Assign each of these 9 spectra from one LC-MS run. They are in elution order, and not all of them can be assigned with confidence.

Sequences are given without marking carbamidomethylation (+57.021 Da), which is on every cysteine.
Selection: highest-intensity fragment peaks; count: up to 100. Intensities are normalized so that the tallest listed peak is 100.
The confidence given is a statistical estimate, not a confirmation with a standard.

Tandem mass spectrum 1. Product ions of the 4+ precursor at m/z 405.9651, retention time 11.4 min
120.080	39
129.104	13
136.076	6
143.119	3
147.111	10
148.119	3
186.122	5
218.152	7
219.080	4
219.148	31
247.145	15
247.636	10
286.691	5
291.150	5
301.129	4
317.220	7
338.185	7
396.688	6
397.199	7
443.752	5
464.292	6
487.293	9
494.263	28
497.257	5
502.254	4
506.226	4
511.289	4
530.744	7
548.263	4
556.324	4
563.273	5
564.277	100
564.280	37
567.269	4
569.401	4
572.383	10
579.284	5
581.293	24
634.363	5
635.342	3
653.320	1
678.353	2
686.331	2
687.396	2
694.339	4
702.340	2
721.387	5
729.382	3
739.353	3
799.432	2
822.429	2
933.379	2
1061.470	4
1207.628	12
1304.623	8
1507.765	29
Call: IYHGSLQKDDFVAK
Reliability: 99%
Alternatives: none
Matched peaks: 147.111 y1 | 218.152 y2 | 317.220 y3 | 464.292 y4 | 694.339 y6 | 822.429 y7 | 1207.628 y11 | 1507.765 y13 | 579.284 b10++ | 1304.623 b11 | 702.340 b12++ | 129.104 y1-H2O | 506.226 int(KDDF) | 120.080 Imm-F | 136.076 Imm-Y

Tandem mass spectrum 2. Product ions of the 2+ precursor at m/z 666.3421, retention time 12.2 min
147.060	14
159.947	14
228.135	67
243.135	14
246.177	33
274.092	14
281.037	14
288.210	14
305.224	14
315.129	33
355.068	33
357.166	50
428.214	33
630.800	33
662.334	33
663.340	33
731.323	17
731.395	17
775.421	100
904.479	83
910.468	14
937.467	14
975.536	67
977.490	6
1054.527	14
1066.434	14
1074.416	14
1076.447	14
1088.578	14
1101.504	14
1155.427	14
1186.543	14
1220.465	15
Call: LNEAEITGNGSVK
Reliability: 90%
Alternatives: none
Matched peaks: 246.177 y2 | 662.334 y7 | 775.421 y8 | 904.479 y9 | 228.135 b2 | 428.214 b4 | 315.129 int(NEA)

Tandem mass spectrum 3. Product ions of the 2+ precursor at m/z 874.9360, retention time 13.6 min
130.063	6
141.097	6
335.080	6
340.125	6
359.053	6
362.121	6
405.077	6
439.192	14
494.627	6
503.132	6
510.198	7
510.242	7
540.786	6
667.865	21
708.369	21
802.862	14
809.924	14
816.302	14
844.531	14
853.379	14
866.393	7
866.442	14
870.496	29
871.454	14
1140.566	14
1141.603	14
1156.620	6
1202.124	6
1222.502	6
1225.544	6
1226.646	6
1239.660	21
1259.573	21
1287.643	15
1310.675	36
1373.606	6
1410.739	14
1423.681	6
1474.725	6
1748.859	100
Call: DSHVAVVCYDITNKK
Reliability: 90%
Alternatives: none
Matched peaks: 1140.566 y9 | 1310.675 y11 | 340.125 b3 | 439.192 b4 | 708.369 b7 | 1259.573 b11 | 1748.859 p

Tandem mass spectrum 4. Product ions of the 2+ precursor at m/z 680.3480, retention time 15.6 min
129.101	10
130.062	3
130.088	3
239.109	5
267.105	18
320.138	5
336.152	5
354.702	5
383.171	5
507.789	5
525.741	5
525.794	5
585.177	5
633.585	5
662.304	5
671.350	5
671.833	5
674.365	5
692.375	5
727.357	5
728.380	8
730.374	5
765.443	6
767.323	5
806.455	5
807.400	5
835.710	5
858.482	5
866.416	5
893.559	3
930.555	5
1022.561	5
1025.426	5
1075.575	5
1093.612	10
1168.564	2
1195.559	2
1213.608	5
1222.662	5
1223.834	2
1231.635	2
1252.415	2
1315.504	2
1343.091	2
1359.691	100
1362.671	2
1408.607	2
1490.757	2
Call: HEAEQVITSFAK
Reliability: 90%
Alternatives: none
Matched peaks: 765.443 y7 | 1022.561 y9 | 267.105 b2 | 807.400 b7 | 1213.608 b11 | 129.101 y1-H2O | 130.088 y1-NH3 | 1075.575 y10-H2O | 320.138 b3-H2O | 1195.559 b11-H2O | 239.109 a2 | 671.350 p-H2O++ | 671.833 p-NH3++ | 1359.691 p

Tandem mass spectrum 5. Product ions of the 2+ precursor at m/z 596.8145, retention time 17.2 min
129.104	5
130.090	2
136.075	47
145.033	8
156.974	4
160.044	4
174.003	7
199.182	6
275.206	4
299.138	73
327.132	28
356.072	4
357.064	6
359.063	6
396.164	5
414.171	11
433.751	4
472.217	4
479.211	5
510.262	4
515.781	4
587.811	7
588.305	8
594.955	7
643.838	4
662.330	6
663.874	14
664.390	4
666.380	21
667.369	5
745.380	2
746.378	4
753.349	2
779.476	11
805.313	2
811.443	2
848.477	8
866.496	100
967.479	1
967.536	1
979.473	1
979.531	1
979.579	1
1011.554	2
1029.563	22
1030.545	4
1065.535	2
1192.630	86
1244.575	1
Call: YYSIYDLKK
Reliability: 99%
Alternatives: none
Matched peaks: 275.206 y2 | 666.380 y5 | 779.476 y6 | 866.496 y7 | 433.751 y7++ | 1029.563 y8 | 327.132 b2 | 414.171 b3 | 848.477 y7-H2O | 1011.554 y8-H2O | 299.138 a2 | 587.811 p-H2O++ | 588.305 p-NH3++ | 479.211 int(SIYD) | 136.075 Imm-Y

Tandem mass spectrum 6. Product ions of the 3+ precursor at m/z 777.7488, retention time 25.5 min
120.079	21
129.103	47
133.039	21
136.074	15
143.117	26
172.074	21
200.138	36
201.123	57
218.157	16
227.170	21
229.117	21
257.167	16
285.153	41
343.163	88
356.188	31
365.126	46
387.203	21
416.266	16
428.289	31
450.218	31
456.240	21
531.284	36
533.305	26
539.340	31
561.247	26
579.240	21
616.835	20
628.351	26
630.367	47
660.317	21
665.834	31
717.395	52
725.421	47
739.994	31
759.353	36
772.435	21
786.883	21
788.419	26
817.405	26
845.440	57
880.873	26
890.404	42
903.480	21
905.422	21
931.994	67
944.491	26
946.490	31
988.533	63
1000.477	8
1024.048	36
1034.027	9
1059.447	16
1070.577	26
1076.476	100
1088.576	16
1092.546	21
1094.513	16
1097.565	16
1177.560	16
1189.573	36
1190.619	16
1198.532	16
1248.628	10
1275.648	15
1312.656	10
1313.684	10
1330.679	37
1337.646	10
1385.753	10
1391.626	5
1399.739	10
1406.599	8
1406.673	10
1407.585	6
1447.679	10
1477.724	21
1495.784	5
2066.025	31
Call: GNIALGSLKFPEGTTGASVDAVAR
Reliability: 99%
Alternatives: none
Matched peaks: 416.266 y4 | 531.284 y5 | 630.367 y6 | 717.395 y7 | 788.419 y8 | 845.440 y9 | 946.490 y10 | 1330.679 y14 | 665.834 y14++ | 1477.724 y15 | 903.480 y18++ | 931.994 y19++ | 988.533 y20++ | 1024.048 y21++ | 172.074 b2 | 285.153 b3 | 356.188 b4 | 1385.753 b14 | 1312.656 y14-H2O | 257.167 a3 | 120.079 Imm-F

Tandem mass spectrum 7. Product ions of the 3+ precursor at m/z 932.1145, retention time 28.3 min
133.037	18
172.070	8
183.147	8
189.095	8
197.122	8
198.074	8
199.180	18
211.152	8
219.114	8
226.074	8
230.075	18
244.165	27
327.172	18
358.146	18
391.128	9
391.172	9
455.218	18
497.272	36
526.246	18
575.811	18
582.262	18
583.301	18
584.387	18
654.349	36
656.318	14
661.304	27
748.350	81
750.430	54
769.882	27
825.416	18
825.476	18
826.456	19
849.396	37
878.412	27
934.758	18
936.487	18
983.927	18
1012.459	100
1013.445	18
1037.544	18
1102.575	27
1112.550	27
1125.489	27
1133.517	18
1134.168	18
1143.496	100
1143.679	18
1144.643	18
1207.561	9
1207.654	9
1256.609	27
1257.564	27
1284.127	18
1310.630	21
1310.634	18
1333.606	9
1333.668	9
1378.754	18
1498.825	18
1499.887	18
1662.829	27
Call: DIPLQSAKPEDLACIMYTSGSSGEPK
Reliability: 90%
Alternatives: none
Matched peaks: 244.165 y2 | 661.304 y7 | 748.350 y8 | 849.396 y9 | 1012.459 y10 | 1143.496 y11 | 654.349 b6 | 769.882 b14++ | 1125.489 y11-H2O | 497.272 int(PLQSA)

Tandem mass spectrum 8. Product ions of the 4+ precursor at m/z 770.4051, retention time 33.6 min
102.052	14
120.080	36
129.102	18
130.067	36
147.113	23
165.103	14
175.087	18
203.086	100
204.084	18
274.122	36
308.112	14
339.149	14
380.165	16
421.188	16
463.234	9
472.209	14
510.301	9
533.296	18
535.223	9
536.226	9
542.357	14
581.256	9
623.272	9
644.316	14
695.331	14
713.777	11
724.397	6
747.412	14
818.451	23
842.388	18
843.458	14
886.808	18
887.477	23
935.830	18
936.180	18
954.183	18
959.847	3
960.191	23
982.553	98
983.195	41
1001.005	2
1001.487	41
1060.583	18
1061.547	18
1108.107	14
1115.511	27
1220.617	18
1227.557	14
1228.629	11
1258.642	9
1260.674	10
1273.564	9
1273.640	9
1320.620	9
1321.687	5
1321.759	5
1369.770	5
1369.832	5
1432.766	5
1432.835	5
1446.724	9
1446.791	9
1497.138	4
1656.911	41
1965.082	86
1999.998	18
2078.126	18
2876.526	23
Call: MAAFMALQHNPPLPIWSLDKANVLASSR
Reliability: 90%
Alternatives: none
Matched peaks: 533.296 y5 | 1060.583 y10 | 1260.674 y12 | 1446.791 y13 | 1656.911 y15 | 982.553 y18++ | 2078.126 y19 | 1108.107 y20++ | 886.808 y24+++ | 935.830 y25+++ | 2876.526 y26 | 983.195 y27+++ | 203.086 b2 | 274.122 b3 | 421.188 b4 | 623.272 b6 | 1001.487 b9 | 1115.511 b10 | 1273.640 b23++ | 1001.005 b18-H2O++ | 1321.687 b24-NH3++ | 175.087 a2 | 380.165 int(QHN) | 463.234 int(FMAL) | 120.080 Imm-F

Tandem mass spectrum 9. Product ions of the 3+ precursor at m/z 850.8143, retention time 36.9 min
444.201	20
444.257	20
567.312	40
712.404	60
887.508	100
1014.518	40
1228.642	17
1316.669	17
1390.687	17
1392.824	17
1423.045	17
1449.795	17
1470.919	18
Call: TSILQPVSSTIPPQTIPFLNLQR
Reliability: 60%
Alternatives: none
Matched peaks: 887.508 y7 | 444.257 y7++ | 712.404 y12++ | 1449.795 b14

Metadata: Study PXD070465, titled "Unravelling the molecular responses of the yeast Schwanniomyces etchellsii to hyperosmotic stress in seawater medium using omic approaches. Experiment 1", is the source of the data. Experimental condition: organism: Schwanniomyces etchellsii; strain: CECT 11406; material: yeast cells. The sample was digested using trypsin. Acquired on TripleTOF 6600+.